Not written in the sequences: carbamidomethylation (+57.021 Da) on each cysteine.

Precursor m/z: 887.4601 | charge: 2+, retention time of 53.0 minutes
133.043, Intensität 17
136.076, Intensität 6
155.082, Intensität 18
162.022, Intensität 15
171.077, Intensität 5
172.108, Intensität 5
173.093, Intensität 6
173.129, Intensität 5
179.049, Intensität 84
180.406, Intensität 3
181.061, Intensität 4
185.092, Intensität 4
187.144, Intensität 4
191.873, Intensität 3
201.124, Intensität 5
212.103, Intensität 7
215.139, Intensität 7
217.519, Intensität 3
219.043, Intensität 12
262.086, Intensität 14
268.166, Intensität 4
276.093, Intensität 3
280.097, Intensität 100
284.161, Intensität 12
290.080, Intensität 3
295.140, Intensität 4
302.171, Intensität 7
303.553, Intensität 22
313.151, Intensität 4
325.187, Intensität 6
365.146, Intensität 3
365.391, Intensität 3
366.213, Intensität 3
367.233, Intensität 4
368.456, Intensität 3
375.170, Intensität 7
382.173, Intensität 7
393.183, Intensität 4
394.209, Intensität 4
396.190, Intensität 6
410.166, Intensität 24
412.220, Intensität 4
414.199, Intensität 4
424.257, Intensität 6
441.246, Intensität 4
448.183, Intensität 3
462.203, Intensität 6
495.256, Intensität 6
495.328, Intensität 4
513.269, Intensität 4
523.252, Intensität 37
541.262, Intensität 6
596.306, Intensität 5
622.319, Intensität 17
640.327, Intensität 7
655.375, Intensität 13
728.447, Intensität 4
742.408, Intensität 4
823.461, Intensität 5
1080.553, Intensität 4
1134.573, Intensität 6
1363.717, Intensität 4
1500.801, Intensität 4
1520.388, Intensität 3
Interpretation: ESGPGLVKPSQTLSLTC (90%)
Neutral mass: 1772.906 Da
Specificity: one end was not made by the enzyme
Peak annotations: 179.05 y1, 280.10 y2, 393.18 y3, 1134.57 y10, 1500.80 y14, 541.26 b6, 640.33 b7, 1080.55 b11, 262.09 y2-H2O, 375.17 y3-H2O, 462.20 y4-H2O, 742.41 y14-NH3++, 410.17 b5-H2O, 523.25 b6-H2O, 622.32 b7-H2O, 1363.72 b14-H2O, 513.27 a6, 155.08 int. GP, 173.13 int. LS-CO, 185.09 int. PS, 187.14 int. TL-CO, 201.12 int. LS, 212.10 int. GPG, 215.14 int. TL, 268.17 int. PGL, 284.16 int. TLS-H2O, 295.14 int. PSQ-H2O, 302.17 int. TLS, 313.15 int. PSQ, 325.19 int. GPGL, 367.23 int. PGLV, 414.20 int. PSQT, 441.25 int. KPSQ, 495.33 int. PGLVK, 133.04 imm. C(cam)

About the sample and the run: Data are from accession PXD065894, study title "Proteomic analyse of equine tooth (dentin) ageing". The sample under study is from Equus caballus. Conditions of this sample: material: dentin. Digestion was done with trypsin. The mass spectrometer used for acquisition was Q Exactive HF.